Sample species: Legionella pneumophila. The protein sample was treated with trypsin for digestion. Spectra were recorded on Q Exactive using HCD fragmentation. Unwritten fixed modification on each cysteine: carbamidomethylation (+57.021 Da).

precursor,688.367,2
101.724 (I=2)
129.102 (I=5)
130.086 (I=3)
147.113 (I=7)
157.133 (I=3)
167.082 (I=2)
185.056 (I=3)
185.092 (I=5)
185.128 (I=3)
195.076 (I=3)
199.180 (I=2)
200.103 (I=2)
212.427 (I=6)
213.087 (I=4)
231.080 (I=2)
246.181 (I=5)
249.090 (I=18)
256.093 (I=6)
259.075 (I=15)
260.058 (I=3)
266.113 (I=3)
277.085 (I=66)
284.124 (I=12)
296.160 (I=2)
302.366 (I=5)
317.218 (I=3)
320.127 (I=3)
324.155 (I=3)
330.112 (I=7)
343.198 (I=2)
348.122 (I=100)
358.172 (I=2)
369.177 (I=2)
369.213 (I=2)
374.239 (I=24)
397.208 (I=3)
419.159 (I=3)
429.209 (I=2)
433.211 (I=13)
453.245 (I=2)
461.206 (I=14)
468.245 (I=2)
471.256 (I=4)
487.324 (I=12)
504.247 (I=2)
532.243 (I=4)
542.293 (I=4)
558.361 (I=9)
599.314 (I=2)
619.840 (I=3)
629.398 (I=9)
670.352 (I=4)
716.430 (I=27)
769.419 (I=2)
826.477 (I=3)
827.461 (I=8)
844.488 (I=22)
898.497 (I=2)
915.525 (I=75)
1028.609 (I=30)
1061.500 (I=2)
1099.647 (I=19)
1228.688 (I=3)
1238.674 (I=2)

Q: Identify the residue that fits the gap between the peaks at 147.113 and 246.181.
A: The spacing of 99.068 matches valine (V), whose residue mass is 99.068.

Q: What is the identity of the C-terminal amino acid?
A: Lysine, K.

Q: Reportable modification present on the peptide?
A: Yes; oxidation on M1.

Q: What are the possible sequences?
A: M(ox)EAIAQSAAIGAVK
Match confidence: 0.99

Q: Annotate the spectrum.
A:
- y1-H2O, 129.10
- y1-NH3, 130.09
- y1, 147.11
- int. AI-CO, 157.13
- int. AI, 185.13
- int. AQ, 200.10
- b2-CH4SO, 213.09
- y2, 246.18
- a2, 249.09
- b2-H2O, 259.08
- b2, 277.09
- b3-CH4SO, 284.12
- y3, 317.22
- a3, 320.13
- b3-H2O, 330.11
- int. SAAI, 343.20
- b3, 348.12
- int. AQSA, 358.17
- y4, 374.24
- b4-CH4SO, 397.21
- a4, 433.21
- b4, 461.21
- b5-CH4SO, 468.25
- y5, 487.32
- a5, 504.25
- b5, 532.24
- y6, 558.36
- y7, 629.40
- y8, 716.43
- y9-H2O, 826.48
- y9-NH3, 827.46
- y9, 844.49
- y10-NH3, 898.50
- y10, 915.53
- y11, 1028.61
- y12, 1099.65
- y13, 1228.69

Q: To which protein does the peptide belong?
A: Transporter (C3928_12940, A0A2S6EWA1), residues 295 to 308 (other genes whose proteins hold it: 4).

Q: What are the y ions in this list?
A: y1, y2, y3, y4, y5, y6, y7, y8, y9, y10, y11, y12 and y13.

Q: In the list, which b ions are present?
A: b2, b3, b4 and b5.

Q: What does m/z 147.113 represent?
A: You are looking at y1 at m/z 147.113, which corresponds to the last residue (K), charge 1+.